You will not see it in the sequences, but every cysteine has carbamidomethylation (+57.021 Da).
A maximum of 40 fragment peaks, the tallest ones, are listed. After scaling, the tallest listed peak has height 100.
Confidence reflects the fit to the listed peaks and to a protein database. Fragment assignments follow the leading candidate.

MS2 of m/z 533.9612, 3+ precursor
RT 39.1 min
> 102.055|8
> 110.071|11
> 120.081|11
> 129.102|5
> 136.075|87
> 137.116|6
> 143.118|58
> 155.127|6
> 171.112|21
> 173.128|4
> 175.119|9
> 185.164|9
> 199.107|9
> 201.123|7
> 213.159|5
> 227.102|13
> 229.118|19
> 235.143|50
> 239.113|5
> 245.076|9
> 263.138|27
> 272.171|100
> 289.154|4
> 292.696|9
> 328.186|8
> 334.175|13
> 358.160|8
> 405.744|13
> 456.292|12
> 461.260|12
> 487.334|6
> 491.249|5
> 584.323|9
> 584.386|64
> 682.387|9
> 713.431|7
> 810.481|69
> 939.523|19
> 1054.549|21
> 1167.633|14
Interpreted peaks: 136.075 [Imm-Y]; 810.481 [y7]; 584.386 [y5]; 143.118 [a2]; 235.143 [int(VY-CO)]; 263.138 [int(VY)]; 171.112 [b2]; 1054.549 [y9]; 229.118 [int(LD)]; 939.523 [y8]; 1167.633 [y10]; 405.744 [y7 2+]; 227.102 [int(EP)]; 334.175 [b3]; 461.260 [y8-H2O 2+]; 185.164 [int(VL-CO)]; 584.323 [y10 2+]; 292.696 [y5 2+]; 199.107 [int(EP-CO)]; 245.076 [int(DE)]; 358.160 [int(LDE)]; 328.186 [int(VLD)]; 102.055 [Imm-E]; 713.431 [y6]; 201.123 [int(LD-CO)]; 487.334 [y4]; 213.159 [int(VL)]; 129.102 [y1-H2O]; 491.249 [int(YVLD)]
Sequence: AVYVLDEPEPAIRK
How sure: 99%
Modified residues: none; Formula: C73H118N18O22; Theoretical neutral mass: 1598.8668 Da; Taxon: Homo sapiens; Order not shown by the fragments: A1-V2, A11-K14

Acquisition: Source species: Homo sapiens. Experimental condition: strain: HEK293; material: cells; extract: total proteome; method: SILAC labelling; fraction: 04. The digestion used trypsin. Ion dissociation was performed by HCD.